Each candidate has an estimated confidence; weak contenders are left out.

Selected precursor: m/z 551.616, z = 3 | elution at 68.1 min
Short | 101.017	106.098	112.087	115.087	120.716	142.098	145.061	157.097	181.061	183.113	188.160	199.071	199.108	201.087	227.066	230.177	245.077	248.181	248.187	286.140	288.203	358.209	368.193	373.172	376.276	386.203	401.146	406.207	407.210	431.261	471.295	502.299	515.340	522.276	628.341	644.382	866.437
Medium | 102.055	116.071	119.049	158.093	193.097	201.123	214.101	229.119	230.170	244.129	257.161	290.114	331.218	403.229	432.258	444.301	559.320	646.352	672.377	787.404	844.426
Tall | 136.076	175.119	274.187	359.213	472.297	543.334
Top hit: (+229.16)-ELAEDGYSGVEVR (0.99)
Mods: a TMT 6/10/11-plex tag on the N-terminus; Matched intensity: 82%; Bonds covered: 12 of 12; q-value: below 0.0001
Matched peaks: 175.119 is y1+; 274.187 is y2+; 403.229 is y3+; 502.299 is y4+; 559.320 is y5+; 646.352 is y6+; 866.437 is y8+; 359.213 is b1+; 472.297 is b2+; 543.334 is b3+; 672.377 is b4+; 787.404 is b5+; 844.426 is b6+; 158.093 is y1-NH3+; 257.161 is y2-NH3+; 386.203 is y3-NH3+; 628.341 is y6-H2O+; 331.218 is a1+; 444.301 is a2+; 515.340 is a3+; 644.382 is a4+; 145.061 is int(SG); 157.097 is int(GV); 201.087 is int(AE); 201.123 is int(VE-CO); 227.066 is int(ED-H2O); 229.119 is int(VE); 244.129 is int(SGV); 245.077 is int(ED); 286.140 is int(GVE); 373.172 is int(SGVE); 102.055 is imm E; 112.087 is imm R-NH3; 136.076 is imm Y; 230.170 is whole tag

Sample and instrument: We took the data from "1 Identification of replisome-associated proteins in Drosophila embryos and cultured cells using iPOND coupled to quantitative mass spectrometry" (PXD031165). Biological source: Drosophila melanogaster. Sample details: material: whole embryos; time: 3-5 h after egg laying (post-MZT); extract: iPOND streptavidin pull-down of EdU-labelled nascent chromatin; multiplexed conditions: EdU pulse and thymidine chase replicates. Protein cleavage by trypsin. The data were collected using HCD fragmentation.